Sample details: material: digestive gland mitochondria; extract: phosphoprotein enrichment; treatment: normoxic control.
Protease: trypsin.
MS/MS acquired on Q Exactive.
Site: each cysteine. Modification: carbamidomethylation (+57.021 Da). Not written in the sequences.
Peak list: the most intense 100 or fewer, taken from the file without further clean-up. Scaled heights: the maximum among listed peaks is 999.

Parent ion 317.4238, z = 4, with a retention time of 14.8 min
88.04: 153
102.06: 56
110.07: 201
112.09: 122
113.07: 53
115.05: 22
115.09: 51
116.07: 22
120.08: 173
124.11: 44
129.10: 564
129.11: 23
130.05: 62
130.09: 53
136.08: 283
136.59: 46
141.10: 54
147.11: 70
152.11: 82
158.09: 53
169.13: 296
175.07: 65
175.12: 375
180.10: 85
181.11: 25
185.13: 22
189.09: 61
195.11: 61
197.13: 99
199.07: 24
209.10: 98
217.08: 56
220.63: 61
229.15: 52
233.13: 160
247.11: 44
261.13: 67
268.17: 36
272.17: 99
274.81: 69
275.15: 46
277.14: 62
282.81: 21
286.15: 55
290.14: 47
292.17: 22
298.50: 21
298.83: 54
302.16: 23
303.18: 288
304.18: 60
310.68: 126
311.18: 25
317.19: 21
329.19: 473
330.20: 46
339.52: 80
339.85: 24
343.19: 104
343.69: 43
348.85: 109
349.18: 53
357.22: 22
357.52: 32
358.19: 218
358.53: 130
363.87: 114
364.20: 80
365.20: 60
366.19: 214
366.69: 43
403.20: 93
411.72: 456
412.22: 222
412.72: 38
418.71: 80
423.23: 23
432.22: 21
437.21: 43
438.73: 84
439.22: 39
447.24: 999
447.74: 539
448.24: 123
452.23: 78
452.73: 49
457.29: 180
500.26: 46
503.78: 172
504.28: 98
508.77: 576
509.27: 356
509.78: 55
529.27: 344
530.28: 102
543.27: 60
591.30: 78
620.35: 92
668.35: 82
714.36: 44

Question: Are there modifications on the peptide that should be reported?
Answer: Yep: oxidation on M2.

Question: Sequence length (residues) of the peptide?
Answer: The peptide has 10 residues.

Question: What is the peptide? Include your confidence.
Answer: IM[Oxidation]IAHRPEQR
Match confidence: 0.99
Alternatives: nothing close

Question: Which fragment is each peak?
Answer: imm(E) at 102.06, imm(H) at 110.07, imm(R-NH3) at 112.09, imm(R) at 129.11, y1-NH3 at 158.09, y1 at 175.12, b2-CH4SO at 197.13, a2 at 233.13, b2 at 261.13, y6+++ at 274.81, y6+++ 13C at 275.15, y2-NH3 at 286.15, y7+++ at 298.50, y2 at 303.18, y2 13C at 304.18, y5++ at 343.19, y5++ 13C at 343.69, int(AHR) at 365.20, y6-NH3++ at 403.20, y6++ at 411.72, y6++ 13C at 412.22, y6++ 13C2 at 412.72, y3 at 432.22, y7-NH3++ at 438.73, y7-NH3++ 13C at 439.22, y7++ at 447.24, y7++ 13C at 447.74, y7++ 13C2 at 448.24, y8++ at 503.78, y8++ 13C at 504.28, y4 at 529.27, y4 13C at 530.28, y5-NH3 at 668.35

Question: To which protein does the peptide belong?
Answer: phosphoenolpyruvate carboxykinase (GTP) (MEDL_62354, A0A8S3UX75), residues 282 to 291.

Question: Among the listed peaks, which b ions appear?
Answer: b2.